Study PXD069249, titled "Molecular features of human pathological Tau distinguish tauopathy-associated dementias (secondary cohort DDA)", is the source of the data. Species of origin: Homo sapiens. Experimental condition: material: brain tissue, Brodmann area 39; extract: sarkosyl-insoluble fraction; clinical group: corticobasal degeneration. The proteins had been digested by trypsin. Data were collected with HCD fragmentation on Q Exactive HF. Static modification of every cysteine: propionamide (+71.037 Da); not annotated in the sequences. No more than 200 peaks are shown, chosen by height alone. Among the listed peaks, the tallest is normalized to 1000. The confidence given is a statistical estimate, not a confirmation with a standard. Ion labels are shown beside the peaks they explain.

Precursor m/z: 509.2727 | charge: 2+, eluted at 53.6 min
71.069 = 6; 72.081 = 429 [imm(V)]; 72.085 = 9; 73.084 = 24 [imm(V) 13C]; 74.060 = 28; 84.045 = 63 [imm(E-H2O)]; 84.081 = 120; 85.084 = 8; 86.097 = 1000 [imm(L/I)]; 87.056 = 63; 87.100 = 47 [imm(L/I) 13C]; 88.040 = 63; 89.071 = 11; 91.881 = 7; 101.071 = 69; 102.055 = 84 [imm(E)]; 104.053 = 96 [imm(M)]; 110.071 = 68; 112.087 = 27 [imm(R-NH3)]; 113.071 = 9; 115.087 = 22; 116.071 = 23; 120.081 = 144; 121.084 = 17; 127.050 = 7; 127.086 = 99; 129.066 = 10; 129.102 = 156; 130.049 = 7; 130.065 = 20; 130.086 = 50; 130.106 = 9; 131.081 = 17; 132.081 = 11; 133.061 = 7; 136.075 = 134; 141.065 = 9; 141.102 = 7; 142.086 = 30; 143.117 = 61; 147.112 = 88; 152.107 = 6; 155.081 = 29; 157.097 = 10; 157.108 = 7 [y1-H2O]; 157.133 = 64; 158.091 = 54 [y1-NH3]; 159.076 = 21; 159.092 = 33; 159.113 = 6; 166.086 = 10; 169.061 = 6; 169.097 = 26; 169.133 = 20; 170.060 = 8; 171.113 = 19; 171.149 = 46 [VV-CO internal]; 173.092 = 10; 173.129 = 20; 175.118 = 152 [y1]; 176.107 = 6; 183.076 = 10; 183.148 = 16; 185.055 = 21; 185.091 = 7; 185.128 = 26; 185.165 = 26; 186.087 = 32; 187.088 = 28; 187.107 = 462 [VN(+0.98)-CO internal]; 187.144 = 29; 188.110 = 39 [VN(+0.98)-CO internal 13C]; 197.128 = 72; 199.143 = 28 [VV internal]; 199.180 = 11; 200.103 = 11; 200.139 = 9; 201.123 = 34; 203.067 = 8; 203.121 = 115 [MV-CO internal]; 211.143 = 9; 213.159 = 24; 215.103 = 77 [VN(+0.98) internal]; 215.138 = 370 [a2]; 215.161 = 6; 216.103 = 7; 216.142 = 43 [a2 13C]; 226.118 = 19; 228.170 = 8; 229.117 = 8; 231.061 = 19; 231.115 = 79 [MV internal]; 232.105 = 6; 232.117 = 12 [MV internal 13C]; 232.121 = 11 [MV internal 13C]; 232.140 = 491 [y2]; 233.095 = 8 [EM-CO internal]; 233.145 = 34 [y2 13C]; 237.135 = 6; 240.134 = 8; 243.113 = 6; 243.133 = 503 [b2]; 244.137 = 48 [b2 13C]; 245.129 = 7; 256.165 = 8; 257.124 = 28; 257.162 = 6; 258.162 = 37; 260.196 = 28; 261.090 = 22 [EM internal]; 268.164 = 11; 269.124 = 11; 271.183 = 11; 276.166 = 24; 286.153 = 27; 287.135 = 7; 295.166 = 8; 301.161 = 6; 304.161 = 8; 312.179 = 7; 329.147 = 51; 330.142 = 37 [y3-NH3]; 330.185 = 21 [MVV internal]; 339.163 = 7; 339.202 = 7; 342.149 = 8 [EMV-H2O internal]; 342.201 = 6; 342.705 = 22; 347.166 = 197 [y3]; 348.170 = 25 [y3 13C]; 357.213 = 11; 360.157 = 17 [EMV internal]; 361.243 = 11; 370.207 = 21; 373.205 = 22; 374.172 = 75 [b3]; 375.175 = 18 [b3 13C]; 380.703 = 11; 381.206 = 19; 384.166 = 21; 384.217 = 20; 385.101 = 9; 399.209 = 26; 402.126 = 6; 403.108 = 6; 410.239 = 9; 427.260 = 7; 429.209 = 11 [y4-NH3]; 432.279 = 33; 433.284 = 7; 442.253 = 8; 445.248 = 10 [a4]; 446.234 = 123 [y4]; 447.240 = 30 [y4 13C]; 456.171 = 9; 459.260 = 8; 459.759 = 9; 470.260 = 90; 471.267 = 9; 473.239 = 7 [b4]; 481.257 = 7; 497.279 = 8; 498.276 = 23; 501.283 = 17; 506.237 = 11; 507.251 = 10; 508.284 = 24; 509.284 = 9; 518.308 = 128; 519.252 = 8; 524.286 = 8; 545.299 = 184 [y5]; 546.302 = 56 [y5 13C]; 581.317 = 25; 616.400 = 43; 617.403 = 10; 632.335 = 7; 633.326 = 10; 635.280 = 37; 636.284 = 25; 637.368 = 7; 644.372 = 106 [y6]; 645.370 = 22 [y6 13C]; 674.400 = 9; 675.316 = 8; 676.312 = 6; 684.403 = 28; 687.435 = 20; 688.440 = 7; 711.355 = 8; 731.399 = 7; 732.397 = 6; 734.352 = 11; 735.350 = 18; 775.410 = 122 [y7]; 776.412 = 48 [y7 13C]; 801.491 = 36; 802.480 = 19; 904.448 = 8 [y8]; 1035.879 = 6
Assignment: LEMVVVN(+0.98)GR (0.99)
Modifications: deamidation on N7 | Calculated monoisotopic mass: 1016.5325 Da | Bond coverage: 8 of 8 | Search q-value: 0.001 | Protein: Neurofascin (NFASC, O94856) | Position in protein: 906-914 | Organism: Homo sapiens | Residues whose order the peaks leave open: none